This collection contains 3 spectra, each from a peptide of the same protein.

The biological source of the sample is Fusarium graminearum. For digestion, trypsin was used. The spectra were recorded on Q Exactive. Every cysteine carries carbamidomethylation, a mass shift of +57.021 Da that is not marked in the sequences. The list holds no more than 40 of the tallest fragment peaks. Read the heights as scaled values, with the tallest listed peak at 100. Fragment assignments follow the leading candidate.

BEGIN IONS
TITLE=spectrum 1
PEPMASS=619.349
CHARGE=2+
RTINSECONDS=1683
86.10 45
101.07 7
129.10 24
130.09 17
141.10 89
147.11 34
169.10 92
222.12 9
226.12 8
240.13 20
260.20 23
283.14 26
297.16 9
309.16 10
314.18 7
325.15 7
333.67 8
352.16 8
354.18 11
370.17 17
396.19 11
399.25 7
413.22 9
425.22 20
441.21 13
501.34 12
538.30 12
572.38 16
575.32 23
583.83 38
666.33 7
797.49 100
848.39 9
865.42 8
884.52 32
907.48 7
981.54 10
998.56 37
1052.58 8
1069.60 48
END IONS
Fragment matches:
* 797.49 = y7
* 169.10 = b2
* 141.10 = a2
* 1069.60 = y10
* 86.10 = L/I immonium
* 583.83 = y11^2
* 998.56 = y9
* 147.11 = y1
* 884.52 = y8
* 283.14 = PAN internal
* 129.10 = y1-H2O
* 260.20 = y2
* 575.32 = y11-NH3^2
* 240.13 = b3
* 425.22 = PQAQ internal
* 130.09 = y1-NH3
* 370.17 = PANS internal
* 572.38 = y5
* 441.21 = b5
* 501.34 = y4
* 538.30 = PQAQI internal
* 354.18 = b4
* 981.54 = y9-NH3
* 297.16 = PQA internal
* 848.39 = b9-NH3
* 222.12 = b3-H2O
* 413.22 = a5
* 865.42 = b9
* 226.12 = PQ internal
* 1052.58 = y10-NH3
* 399.25 = y7^2
* 101.07 = Q immonium
* 666.33 = b7
Rank 1: APANSPQAQILK
Confidence: confident
Other possibilities: none found

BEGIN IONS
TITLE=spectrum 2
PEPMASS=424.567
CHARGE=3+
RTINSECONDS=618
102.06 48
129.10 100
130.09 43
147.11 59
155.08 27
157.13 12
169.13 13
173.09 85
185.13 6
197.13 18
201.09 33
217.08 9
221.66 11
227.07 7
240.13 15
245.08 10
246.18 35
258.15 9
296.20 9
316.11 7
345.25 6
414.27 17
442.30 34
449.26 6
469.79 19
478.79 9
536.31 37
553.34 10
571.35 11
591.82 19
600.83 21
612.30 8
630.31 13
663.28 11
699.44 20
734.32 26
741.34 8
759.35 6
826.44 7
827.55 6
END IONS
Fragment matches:
* 129.10 = y1-H2O
* 173.09 = a2
* 147.11 = y1
* 102.06 = E immonium
* 130.09 = y1-NH3
* 536.31 = y9^2
* 246.18 = y2
* 442.30 = y4
* 201.09 = b2
* 600.83 = y10^2
* 699.44 = y6
* 469.79 = y8-H2O^2
* 591.82 = y10-H2O^2
* 197.13 = PV internal
* 414.27 = y7^2
* 240.13 = EK-H2O internal
* 169.13 = PV-CO internal
* 571.35 = y5
* 221.66 = y4^2
* 245.08 = ED internal
* 553.34 = y5-H2O
* 296.20 = PVV internal
* 258.15 = EK internal
* 217.08 = ED-CO internal
* 478.79 = y8^2
* 316.11 = b3
* 227.07 = ED-H2O internal
* 345.25 = y3
Rank 1: AEDEKKEPVVK
Confidence: confident
Other possibilities: none found

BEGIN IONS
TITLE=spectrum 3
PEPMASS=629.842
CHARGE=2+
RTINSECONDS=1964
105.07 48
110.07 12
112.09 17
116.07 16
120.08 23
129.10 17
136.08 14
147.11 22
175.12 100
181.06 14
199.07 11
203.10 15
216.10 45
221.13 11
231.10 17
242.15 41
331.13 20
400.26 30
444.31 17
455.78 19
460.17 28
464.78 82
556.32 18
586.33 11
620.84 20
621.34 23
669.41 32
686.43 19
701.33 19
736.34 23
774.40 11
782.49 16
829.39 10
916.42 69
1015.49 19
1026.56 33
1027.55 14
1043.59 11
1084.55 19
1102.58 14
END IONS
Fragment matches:
* 175.12 = y1
* 464.78 = y7^2
* 216.10 = b2
* 1026.56 = y8-NH3
* 669.41 = y5-NH3
* 400.26 = y6^2
* 460.17 = b4
* 621.34 = precursor-NH3^2
* 331.13 = b3
* 620.84 = precursor-H2O^2
* 686.43 = y5
* 455.78 = y7-H2O^2
* 556.32 = y4-NH3
* 112.09 = R-NH3 immonium
* 444.31 = y3
* 782.49 = y6-NH3
* 1043.59 = y8
* 199.07 = b2-NH3
* 586.33 = y9^2
Rank 1: SQDEILELRR
Confidence: confident
Other possibilities: none found

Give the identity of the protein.
peptidyl-tRNA hydrolase (FUG_LOCUS72896, A0A4E9DLG8, Gibberella zeae).

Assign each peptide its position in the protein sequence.
AEDEKKEPVVK (469-479), APANSPQAQILK (520-531), SQDEILELRR (547-556).

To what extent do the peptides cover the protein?
33 of 604 residues, which is 5%.